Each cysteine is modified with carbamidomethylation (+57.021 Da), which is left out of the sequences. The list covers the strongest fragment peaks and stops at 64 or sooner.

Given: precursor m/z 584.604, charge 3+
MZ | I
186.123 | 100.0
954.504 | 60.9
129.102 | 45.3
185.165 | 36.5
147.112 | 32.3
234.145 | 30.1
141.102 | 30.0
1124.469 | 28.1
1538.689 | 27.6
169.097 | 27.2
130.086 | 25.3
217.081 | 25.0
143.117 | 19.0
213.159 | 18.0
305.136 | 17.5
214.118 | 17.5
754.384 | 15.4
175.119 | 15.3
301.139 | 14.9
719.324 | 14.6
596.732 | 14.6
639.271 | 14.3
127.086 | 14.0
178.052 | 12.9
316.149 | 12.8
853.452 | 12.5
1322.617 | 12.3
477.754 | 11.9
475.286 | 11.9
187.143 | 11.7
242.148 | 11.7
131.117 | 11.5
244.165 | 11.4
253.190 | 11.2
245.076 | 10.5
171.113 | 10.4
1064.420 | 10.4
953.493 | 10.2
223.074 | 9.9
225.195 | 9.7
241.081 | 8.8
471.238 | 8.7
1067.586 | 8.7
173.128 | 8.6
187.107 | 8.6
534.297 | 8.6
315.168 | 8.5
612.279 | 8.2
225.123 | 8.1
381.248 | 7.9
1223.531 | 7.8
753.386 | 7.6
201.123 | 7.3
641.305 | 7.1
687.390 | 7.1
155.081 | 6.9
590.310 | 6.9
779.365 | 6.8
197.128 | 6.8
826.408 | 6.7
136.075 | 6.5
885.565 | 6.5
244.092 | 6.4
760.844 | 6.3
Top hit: NVTDVVNTCHDAGISK with a sodium ion in place of a proton (+21.982 Da) (unlocalised)
Match confidence: good
Competing matches: none found
Protein match: RNA-splicing ligase RtcB homolog (Rtcb, Q6AYT3) | Position in protein: 477-492 | Protein's organism: Rattus norvegicus
Identified fragments:
* 147.112 = y1
* 234.145 = y2
* 475.286 = y5
* 1124.469 = y10
* 1223.531 = y11
* 612.279 = y11++
* 1322.617 = y12
* 719.324 = y13++
* 1538.689 = y14
* 214.118 = b2
* 315.168 = b3
* 639.271 = b11++
* 129.102 = y1-H2O
* 130.086 = y1-NH3
* 760.844 = y14-H2O++
* 826.408 = b8-NH3
* 186.123 = a2
* 242.148 = internal AGI
* 316.149 = internal VTD

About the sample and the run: The sample was sourced from Rattus norvegicus. Recorded for this sample: material: bone marrow mesenchymal stem cells (lysate); pull-down: anti-IPO7 antibody; extract: immunoprecipitate. The peptides come from proteins digested with trypsin. What were the spectra measured on? Q Exactive. Fragment peaks have been charge-reduced to 1+ wherever their charge could be determined.